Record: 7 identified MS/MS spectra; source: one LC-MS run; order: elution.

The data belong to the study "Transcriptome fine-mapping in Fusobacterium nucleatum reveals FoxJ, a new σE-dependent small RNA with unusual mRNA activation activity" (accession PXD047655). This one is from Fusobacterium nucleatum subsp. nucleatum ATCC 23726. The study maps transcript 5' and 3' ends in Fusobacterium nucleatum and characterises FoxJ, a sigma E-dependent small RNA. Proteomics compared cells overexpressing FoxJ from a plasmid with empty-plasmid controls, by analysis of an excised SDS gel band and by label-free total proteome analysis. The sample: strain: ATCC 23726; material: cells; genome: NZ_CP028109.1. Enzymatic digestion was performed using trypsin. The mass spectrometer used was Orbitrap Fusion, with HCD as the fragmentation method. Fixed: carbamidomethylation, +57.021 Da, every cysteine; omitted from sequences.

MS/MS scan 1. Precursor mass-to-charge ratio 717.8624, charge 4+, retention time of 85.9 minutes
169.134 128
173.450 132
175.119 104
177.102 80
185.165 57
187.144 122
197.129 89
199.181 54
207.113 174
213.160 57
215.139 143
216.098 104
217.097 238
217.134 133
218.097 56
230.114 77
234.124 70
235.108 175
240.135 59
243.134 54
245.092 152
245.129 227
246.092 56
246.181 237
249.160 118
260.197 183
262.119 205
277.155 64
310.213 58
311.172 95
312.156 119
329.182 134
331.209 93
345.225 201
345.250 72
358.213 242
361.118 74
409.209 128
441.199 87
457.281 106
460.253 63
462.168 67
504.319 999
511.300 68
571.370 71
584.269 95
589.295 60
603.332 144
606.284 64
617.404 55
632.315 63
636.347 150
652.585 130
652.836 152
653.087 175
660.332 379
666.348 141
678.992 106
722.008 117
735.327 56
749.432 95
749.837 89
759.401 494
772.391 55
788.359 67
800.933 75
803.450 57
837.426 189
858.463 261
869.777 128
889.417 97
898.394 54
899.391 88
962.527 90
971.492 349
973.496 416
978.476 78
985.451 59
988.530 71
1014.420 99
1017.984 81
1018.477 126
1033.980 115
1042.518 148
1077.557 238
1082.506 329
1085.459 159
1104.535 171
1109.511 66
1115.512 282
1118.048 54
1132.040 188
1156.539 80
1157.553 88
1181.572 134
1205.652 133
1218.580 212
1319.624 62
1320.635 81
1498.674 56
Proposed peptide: FNPPVDEKPEDLVQRADDTEEVVVK, probability 0.90
Formula: C125H198N32O45 | Species: Fusobacterium nucleatum
Peak annotations: y17²⁺ at 971.492 | y2 at 246.181 | b2 at 262.119 | y22³⁺ at 837.426 | y23⁴⁺+2i at 653.087 | y10 at 1104.535 | b2-NH3 at 245.092 | y23⁴⁺+i at 652.836 | y23⁴⁺ at 652.585 | y23³⁺ at 869.777 | y14²⁺ at 800.933 | y3 at 345.250 | a2 at 234.124 | y7 at 803.450

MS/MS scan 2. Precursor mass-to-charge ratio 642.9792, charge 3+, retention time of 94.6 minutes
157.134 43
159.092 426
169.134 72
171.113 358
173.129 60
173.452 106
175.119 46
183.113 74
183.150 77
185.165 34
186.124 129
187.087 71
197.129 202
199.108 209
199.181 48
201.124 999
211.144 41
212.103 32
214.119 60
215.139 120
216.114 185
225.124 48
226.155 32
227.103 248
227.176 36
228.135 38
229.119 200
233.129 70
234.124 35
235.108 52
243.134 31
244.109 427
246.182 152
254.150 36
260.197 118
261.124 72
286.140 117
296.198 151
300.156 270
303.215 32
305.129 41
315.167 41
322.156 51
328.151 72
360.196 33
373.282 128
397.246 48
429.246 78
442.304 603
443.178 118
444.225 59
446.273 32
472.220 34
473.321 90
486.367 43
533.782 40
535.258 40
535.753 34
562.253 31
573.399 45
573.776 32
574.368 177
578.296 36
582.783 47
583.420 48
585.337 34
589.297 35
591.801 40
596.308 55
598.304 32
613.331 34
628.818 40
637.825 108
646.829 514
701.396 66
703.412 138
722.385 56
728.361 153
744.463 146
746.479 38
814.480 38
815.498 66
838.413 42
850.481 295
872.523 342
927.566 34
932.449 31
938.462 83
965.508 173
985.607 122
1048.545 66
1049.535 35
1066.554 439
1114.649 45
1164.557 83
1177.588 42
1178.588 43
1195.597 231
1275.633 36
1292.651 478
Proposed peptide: DLGWYPETDFETGIRK, probability 0.99
Formula: C88H127N21O28 | Species: Fusobacterium nucleatum
Peak annotations: a2 at 201.124 | y11²⁺ at 646.829 | y11 at 1292.651 | y9 at 1066.554 | internal GW at 244.109 | imm W at 159.092 | y7 at 850.481 | internal PE at 227.103 | y10 at 1195.597 | internal PE-CO at 199.108 | b2 at 229.119 | internal GW-CO at 216.114 | y5 at 574.368 | y8 at 965.508 | y12²⁺ at 728.361 | y6 at 703.412 | internal PETD at 443.178 | b3 at 286.140 | y11-H2O²⁺ at 637.825 | y4 at 473.321 | internal YP at 261.124 | internal PET at 328.151 | internal YP-CO at 233.129 | y9-H2O at 1048.545 | a4 at 444.225 | y10-H2O+i at 1178.588 | y10-H2O at 1177.588 | y9²⁺ at 533.782 | y11-NH3 at 1275.633 | y9-NH3 at 1049.535 | y10-H2O²⁺ at 589.297 | b4 at 472.220 | y10²⁺ at 598.304 | y2 at 303.215
Probable co-eluting peptide: GIELGAGNSILIK, charge 2, m/z 642.88; its peaks: b2 at 171.113 | y2 at 260.197 | b3 at 300.156 | y3 at 373.282 | y4 at 486.367 | y5 at 573.399 | y7 at 744.463 | y8 at 815.498 | y9 at 872.523 | y10 at 985.607 | y11 at 1114.649

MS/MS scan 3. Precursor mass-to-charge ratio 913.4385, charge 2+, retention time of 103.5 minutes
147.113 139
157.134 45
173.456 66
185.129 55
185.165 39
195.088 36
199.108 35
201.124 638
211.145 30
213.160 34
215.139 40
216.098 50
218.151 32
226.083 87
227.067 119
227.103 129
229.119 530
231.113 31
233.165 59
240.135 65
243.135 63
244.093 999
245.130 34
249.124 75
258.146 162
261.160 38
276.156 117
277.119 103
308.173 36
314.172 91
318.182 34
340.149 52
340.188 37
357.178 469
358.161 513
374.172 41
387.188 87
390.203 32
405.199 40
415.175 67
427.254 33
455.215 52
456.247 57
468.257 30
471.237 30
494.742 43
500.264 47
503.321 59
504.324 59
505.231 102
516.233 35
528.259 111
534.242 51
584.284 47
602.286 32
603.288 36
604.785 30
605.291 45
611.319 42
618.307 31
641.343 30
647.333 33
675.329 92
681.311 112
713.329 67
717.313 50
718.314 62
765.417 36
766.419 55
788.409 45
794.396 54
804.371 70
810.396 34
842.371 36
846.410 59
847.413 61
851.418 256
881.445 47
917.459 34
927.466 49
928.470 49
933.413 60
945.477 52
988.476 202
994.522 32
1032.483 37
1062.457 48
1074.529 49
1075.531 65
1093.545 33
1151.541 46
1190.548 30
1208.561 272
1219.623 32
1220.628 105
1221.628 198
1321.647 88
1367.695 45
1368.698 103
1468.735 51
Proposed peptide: DLEFIGYHGLFEEEK, probability 0.99
Formula: C85H120N18O27 | Species: Fusobacterium nucleatum
Peak annotations: a2 at 201.124 | b2 at 229.119 | b3 at 358.161 | y10 at 1208.561 | y7 at 851.418 | y8 at 988.476 | y2-H2O at 258.146 | y1 at 147.113 | y2 at 276.156 | y5 at 681.311 | internal EF at 277.119 | b4 at 505.231 | y11 at 1321.647 | y3-H2O at 387.188 | internal EF-CO at 249.124 | internal GYHG at 415.175 | internal LE at 243.135 | y14-NH3²⁺ at 847.413 | internal FI-CO at 233.165 | y6 at 794.396 | b3-H2O at 340.149 | y4 at 534.242 | y9 at 1151.541 | y8²⁺ at 494.742 | internal LE-CO at 215.139 | y3 at 405.199 | internal FI at 261.160 | b9 at 1032.483 | internal HGL at 308.173 | internal HG at 195.088 | y4-H2O at 516.233 | internal FIG at 318.182 | internal LEF at 390.203 | y10²⁺ at 604.785 | y10-H2O at 1190.548 | internal IGYH at 471.237

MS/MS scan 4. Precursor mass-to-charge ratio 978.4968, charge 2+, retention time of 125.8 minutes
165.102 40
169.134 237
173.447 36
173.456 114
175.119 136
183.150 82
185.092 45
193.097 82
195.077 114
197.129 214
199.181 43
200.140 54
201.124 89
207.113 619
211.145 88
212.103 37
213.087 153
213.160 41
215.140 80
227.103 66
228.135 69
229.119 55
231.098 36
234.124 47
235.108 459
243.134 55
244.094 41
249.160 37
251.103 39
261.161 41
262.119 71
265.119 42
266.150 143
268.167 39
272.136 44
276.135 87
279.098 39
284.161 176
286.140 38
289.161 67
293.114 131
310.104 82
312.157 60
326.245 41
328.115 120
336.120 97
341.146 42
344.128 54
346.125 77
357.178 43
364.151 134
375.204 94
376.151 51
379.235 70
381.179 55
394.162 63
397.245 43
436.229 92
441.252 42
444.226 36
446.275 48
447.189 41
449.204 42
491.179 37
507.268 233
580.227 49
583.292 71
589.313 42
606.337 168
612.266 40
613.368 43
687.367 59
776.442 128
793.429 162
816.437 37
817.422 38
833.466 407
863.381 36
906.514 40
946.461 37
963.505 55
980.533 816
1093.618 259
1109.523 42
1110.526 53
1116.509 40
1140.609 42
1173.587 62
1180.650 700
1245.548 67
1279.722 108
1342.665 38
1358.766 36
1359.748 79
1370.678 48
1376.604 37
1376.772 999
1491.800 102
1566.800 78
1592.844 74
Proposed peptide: AYETDPVSIFGGIVAFNR, probability 0.99
Formula: C90H134N22O27 | Species: Fusobacterium nucleatum
Peak annotations: y13 at 1376.772 | y9 at 980.533 | y11 at 1180.650 | a2 at 207.113 | b2 at 235.108 | y8 at 833.466 | y10 at 1093.618 | internal PV-CO at 169.134 | y4 at 507.268 | internal PV at 197.129 | internal PVS at 284.161 | y5 at 606.337 | internal DP at 213.087 | internal PVS-H2O at 266.150 | y1 at 175.119 | b3 at 364.151 | internal YE at 293.114 | y7 at 776.442 | internal ETD-H2O at 328.115 | y12 at 1279.722 | y14 at 1491.800 | internal IFGG at 375.204 | y3 at 436.229 | internal SI at 201.124 | y13-NH3 at 1359.748 | internal ETD at 346.125 | y15 at 1592.844 | internal FN at 262.119 | internal GGI at 228.135 | y2 at 289.161 | internal YET at 394.162 | internal DPV at 312.157 | y9-NH3 at 963.505 | internal YET-H2O at 376.151 | b5 at 580.227 | internal FN-CO at 234.124 | internal DP-CO at 185.092 | y2-NH3 at 272.136 | internal PVSI at 397.245 | internal YE-CO at 265.119 | y5-NH3 at 589.313 | b4-H2O at 447.189 | internal IF at 261.161 | internal IV at 213.160 | y8-NH3 at 816.437 | internal ET at 231.098 | y13-H2O at 1358.766 | b8 at 863.381

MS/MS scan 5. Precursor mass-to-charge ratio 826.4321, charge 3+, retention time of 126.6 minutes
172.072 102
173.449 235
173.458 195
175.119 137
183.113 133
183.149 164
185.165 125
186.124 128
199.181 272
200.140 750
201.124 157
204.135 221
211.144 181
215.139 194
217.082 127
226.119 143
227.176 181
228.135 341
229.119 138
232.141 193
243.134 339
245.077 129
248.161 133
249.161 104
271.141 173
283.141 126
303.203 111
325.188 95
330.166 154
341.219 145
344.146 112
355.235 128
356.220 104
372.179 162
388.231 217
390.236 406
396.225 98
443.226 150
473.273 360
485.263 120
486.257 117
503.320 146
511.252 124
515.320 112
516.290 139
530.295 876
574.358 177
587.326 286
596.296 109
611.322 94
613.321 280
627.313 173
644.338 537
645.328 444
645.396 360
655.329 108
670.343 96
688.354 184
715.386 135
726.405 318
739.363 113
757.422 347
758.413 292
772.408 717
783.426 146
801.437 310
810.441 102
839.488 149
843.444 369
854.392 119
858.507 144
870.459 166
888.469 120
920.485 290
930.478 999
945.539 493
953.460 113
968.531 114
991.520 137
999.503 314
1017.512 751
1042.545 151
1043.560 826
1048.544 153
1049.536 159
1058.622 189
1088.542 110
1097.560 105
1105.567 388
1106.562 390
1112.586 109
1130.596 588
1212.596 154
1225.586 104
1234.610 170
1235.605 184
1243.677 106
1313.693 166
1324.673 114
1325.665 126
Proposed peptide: KDIETTISEILEGGAYINGPQTK, probability 0.99
Formula: C108H177N27O39 | Species: Fusobacterium nucleatum
Peak annotations: y5 at 530.295 | b9 at 1017.512 | b10 at 1130.596 | y6 at 644.338 | b21-H2O²⁺ at 1106.562 | y11 at 1105.567 | y4 at 473.273 | y7 at 757.422 | y4-H2O²⁺ at 228.135 | b9-H2O at 999.503 | b7 at 801.437 | y8 at 920.485 | y12+i at 1235.605 | b6 at 688.354 | y6-NH3 at 627.313 | y12 at 1234.610 | b8-H2O at 870.459 | internal ISE at 330.166 | y10 at 1048.544 | b7-H2O at 783.426 | b2-H2O at 226.119 | y9 at 991.520 | y2 at 248.161 | internal GPQ at 283.141 | b8 at 888.469 | internal EILE at 485.263 | b4 at 486.257 | y11-NH3 at 1088.542 | b10-H2O at 1112.586 | b11 at 1243.677 | internal EIL at 356.220 | b6-H2O at 670.343

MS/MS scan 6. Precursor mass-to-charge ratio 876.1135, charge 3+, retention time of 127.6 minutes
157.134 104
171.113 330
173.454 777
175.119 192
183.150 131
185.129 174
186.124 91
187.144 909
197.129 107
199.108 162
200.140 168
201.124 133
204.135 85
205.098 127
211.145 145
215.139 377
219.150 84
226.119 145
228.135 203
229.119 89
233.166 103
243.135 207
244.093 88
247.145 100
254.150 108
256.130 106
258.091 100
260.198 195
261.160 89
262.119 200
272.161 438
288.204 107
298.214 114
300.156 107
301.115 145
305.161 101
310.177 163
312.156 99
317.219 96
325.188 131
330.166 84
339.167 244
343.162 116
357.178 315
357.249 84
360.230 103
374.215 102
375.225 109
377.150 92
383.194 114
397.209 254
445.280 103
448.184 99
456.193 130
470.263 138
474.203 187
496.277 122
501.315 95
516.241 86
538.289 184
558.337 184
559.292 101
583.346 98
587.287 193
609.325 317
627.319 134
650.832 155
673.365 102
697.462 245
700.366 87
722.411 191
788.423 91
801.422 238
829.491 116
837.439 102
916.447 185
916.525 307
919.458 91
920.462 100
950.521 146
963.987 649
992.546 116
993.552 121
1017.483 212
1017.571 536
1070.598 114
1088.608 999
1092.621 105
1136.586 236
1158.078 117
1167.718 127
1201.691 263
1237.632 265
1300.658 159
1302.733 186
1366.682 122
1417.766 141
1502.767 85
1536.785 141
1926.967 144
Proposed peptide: IPTGSMIPTIEVGDRVFADMVSYK, probability 0.90
Formula: C117H188N28O36S2 | Species: Fusobacterium nucleatum
Peak annotations: y17²⁺ at 963.987 | y3 at 397.209 | b6 at 587.287 | y2 at 310.177 | y3²⁺ at 199.108 | b2 at 211.145 | y17 at 1926.967 | y5 at 627.319 | a2 at 183.150 | y4 at 496.277 | b10-H2O at 993.552 | y21²⁺ at 1158.078 | a6 at 559.292 | b7 at 700.366
Probable co-eluting peptide: TIGLETGELDIAYDIK, charge 2, m/z 875.96; its peaks: b2 at 215.139 | y2 at 260.198 | b3 at 272.161 | y3 at 375.225 | y4 at 538.289 | y5 at 609.325 | y6 at 722.411 | y7 at 837.439 | y8 at 950.521 | y10 at 1136.586 | y11 at 1237.632 | y12 at 1366.682 | y14 at 1536.785

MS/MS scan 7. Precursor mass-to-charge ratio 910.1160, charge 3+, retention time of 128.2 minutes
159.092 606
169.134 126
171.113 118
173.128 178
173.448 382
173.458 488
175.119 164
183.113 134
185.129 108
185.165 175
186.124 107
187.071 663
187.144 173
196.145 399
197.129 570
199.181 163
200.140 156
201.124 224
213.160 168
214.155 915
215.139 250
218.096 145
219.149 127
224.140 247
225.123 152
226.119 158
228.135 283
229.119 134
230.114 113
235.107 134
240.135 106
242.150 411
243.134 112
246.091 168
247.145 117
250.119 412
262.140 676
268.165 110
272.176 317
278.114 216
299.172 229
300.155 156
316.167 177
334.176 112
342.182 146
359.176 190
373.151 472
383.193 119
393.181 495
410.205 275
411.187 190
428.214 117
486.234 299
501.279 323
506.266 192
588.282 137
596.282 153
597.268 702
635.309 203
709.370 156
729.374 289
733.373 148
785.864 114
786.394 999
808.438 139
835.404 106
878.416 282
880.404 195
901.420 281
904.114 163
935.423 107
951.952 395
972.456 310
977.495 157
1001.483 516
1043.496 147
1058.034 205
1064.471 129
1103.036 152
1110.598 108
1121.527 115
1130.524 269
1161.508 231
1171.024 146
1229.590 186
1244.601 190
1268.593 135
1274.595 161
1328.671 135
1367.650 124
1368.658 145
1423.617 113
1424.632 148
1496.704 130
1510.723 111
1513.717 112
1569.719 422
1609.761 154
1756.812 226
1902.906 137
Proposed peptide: QIGEWIVFSVGGGTIRDYDELMDK, probability 0.99
Formula: C122H186N30O39S | Species: Fusobacterium nucleatum
Peak annotations: a2 at 214.155 | b5-NH3 at 597.268 | y2 at 262.140 | imm W at 159.092 | y18²⁺ at 1001.483 | y3 at 393.181 | internal GEW at 373.151 | y14 at 1569.719 | b2 at 242.150 | y17²⁺ at 951.952 | internal IGEW at 486.234 | y16²⁺ at 878.416 | b4-H2O at 410.205 | b2-H2O at 224.140 | b3 at 299.172 | y19²⁺ at 1058.034 | y5 at 635.309 | y4 at 506.266 | b4-NH3 at 411.187 | internal VFS-H2O at 316.167 | parent-H2O³⁺ at 904.114 | internal IGE at 300.155 | b6-H2O at 709.370 | b5-H2O at 596.282 | b20-H2O²⁺ at 1103.036 | b2-NH3 at 225.123 | b7-H2O at 808.438 | y17 at 1902.906 | b4 at 428.214 | internal VFS at 334.176